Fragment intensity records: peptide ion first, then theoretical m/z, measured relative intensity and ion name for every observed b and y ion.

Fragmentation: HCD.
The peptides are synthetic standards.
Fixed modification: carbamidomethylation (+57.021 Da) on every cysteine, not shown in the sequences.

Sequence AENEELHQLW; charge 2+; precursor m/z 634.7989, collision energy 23
#1 201.087  286 = b2
#2 205.097  1000 = y1
#3 444.173  71 = b4
#4 476.212  71 = b8^2
#5 534.759  286 = y8^2
#6 583.299  214 = y4
#7 696.383  143 = y5
#8 825.425  214 = y6
#9 951.417  286 = b8
#10 954.468  71 = y7
#11 1064.501  1000 = b9
#12 1068.511  428 = y8

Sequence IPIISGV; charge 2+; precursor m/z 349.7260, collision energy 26
#1 118.086  270 = y1
#2 211.144  650 = b2
#3 324.228  210 = b3
#4 375.224  280 = y4
#5 488.308  1000 = y5
#6 581.366  80 = b6

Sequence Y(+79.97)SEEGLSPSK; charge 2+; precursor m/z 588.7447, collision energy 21
#1 147.113  50 = y1
#2 234.145  40 = y2
#3 331.069  350 = b2
#4 331.198  850 = y3
#5 418.230  1000 = y4
#6 423.714  40 = y8^2
#7 460.112  80 = b3
#8 467.230  20 = y9^2
#9 531.314  80 = y5
#10 588.335  660 = y6
#11 589.154  220 = b4
#12 646.176  80 = b5
#13 717.378  410 = y7
#14 759.260  480 = b6
#15 846.292  270 = b7
#16 846.420  270 = y8
#17 933.452  100 = y9
#18 1030.376  30 = b9

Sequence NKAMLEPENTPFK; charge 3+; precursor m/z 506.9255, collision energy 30
#1 147.113  130 = y1
#2 294.181  40 = y2
#3 314.182  130 = b3
#4 391.234  310 = y3
#5 416.714  1000 = y7^2
#6 445.223  570 = b4
#7 492.282  100 = y4
#8 558.307  610 = b5
#9 606.325  290 = y5
#10 687.349  390 = b6
#11 735.367  220 = y6
#12 832.420  920 = y7
#13 913.445  10 = b8
#14 961.463  40 = y8

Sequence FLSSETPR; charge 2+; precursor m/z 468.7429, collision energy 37
#1 175.119  60 = y1
#2 261.160  90 = b2
#3 272.172  100 = y2
#4 373.219  140 = y3
#5 502.262  50 = y4
#6 589.294  150 = y5
#7 676.326  1000 = y6
#8 789.410  130 = y7

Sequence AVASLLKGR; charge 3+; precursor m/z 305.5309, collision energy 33
#1 171.113  140 = b2
#2 175.119  150 = y1
#3 232.140  200 = y2
#4 237.163  90 = y4^2
#5 293.705  120 = y5^2
#6 337.221  230 = y6^2
#7 360.235  680 = y3
#8 372.740  110 = y7^2
#9 473.319  1000 = y4
#10 586.404  330 = y5
#11 673.436  290 = y6
#12 744.473  100 = y7

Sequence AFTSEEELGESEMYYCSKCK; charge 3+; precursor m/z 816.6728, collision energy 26
#1 147.113  40 = y1
#2 219.113  380 = b2
#3 307.143  90 = y2
#4 320.160  180 = b3
#5 522.270  70 = y4
#6 570.238  60 = y8^2
#7 678.275  50 = y10^2
#8 682.301  130 = y5
#9 742.796  50 = y11^2
#10 771.307  450 = y12^2
#11 827.849  270 = y13^2
#12 845.364  180 = y6
#13 892.370  270 = y14^2
#14 956.892  400 = y15^2
#15 1008.428  140 = y7
#16 1021.413  320 = y16^2
#17 1064.929  730 = y17^2
#18 1115.453  1000 = y18^2
#19 1139.468  70 = y8
#20 1355.543  120 = y10
#21 1541.607  70 = y12

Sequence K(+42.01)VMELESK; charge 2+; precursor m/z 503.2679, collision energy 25
#1 147.113  40 = y1
#2 234.145  180 = y2
#3 270.181  380 = b2
#4 363.187  50 = y3
#5 401.222  70 = b3
#6 476.271  80 = y4
#7 530.264  40 = b4
#8 605.314  130 = y5
#9 643.348  30 = b5
#10 736.355  1000 = y6
#11 772.391  40 = b6
#12 835.423  140 = y7

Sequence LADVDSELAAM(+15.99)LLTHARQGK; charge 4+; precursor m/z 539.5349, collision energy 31
#1 147.113  60 = y1
#2 185.128  240 = b2
#3 300.155  160 = b3
#4 348.699  50 = y6^2
#5 390.885  20 = y10^3
#6 399.224  110 = b4
#7 414.564  60 = y11^3
#8 438.243  50 = y12^3
#9 455.764  100 = y8^2
#10 475.938  40 = y13^3
#11 488.294  50 = y4
#12 512.307  230 = y9^2
#13 514.251  90 = b5
#14 559.331  90 = y5
#15 585.824  260 = y10^2
#16 601.283  60 = b6
#17 621.343  660 = y11^2
#18 656.861  1000 = y12^2
#19 696.390  120 = y6
#20 713.403  450 = y13^2
#21 730.325  250 = b7
#22 777.925  110 = y14^2
#23 797.438  210 = y7
#24 821.441  230 = y15^2
#25 843.409  80 = b8
#26 878.954  440 = y16^2
#27 910.522  90 = y8
#28 928.488  50 = y17^2
#29 1023.606  40 = y9

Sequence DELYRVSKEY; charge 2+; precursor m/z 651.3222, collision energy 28
#1 182.081  90 = y1
#2 245.077  290 = b2
#3 311.124  70 = y2
#4 358.161  90 = b3
#5 439.219  70 = y3
#6 472.745  30 = y7^2
#7 496.264  30 = b8^2
#8 526.251  60 = y4
#9 529.287  180 = y8^2
#10 560.785  1000 = b9^2
#11 593.809  200 = y9^2
#12 625.319  20 = y5
#13 677.325  80 = b5
#14 776.394  110 = b6
#15 781.420  70 = y6
#16 863.426  170 = b7
#17 944.484  160 = y7
#18 991.521  400 = b8
#19 1057.568  90 = y8
#20 1120.563  60 = b9

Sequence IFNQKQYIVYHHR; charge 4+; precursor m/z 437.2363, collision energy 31
#1 156.593  20 = y2^2
#2 175.119  430 = y1
#3 225.122  200 = y3^2
#4 261.160  80 = b2
#5 306.654  220 = y4^2
#6 312.178  390 = y2
#7 356.188  190 = y5^2
#8 412.730  70 = y6^2
#9 415.228  50 = y9^3
#10 449.237  650 = y3
#11 457.914  20 = y10^3
#12 461.743  20 = b7^2
#13 494.262  120 = y7^2
#14 495.928  190 = y11^3
#15 503.261  20 = b4
#16 544.951  280 = y12^3
#17 558.291  120 = y8^2
#18 612.300  1000 = y4
#19 622.338  270 = y9^2
#20 631.356  30 = b5
#21 686.368  90 = y10^2
#22 711.369  810 = y5
#23 743.389  80 = y11^2
#24 759.415  20 = b6
#25 824.453  200 = y6
#26 922.478  80 = b7
#27 987.516  150 = y7
#28 1115.574  70 = y8

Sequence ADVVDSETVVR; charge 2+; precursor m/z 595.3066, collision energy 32
#1 175.119  70 = y1
#2 187.071  110 = b2
#3 274.187  40 = y2
#4 286.140  420 = b3
#5 373.256  20 = y3
#6 385.208  30 = b4
#7 474.303  110 = y4
#8 603.346  70 = y5
#9 690.378  350 = y6
#10 805.405  1000 = y7
#11 904.473  610 = y8
#12 1003.542  70 = y9

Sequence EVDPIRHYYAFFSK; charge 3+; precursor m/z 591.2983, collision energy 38
#1 147.113  570 = y1
#2 229.118  130 = b2
#3 234.145  1000 = y2
#4 344.145  10 = b3
#5 381.213  570 = y3
#6 505.756  80 = b8^2
#7 528.282  250 = y4
#8 531.756  20 = y8^2
#9 587.288  60 = b9^2
#10 599.319  320 = y5
#11 609.806  60 = y9^2
#12 622.807  70 = b10^2
#13 666.348  70 = y10^2
#14 710.383  70 = b6
#15 714.875  440 = y11^2
#16 762.382  220 = y6
#17 772.388  120 = y12^2
#18 813.391  30 = b13^2
#19 821.922  20 = y13^2
#20 847.442  100 = b7
#21 925.445  60 = y7
#22 1010.505  30 = b8
#23 1062.504  20 = y8
#24 1218.605  20 = y9
#25 1244.606  20 = b10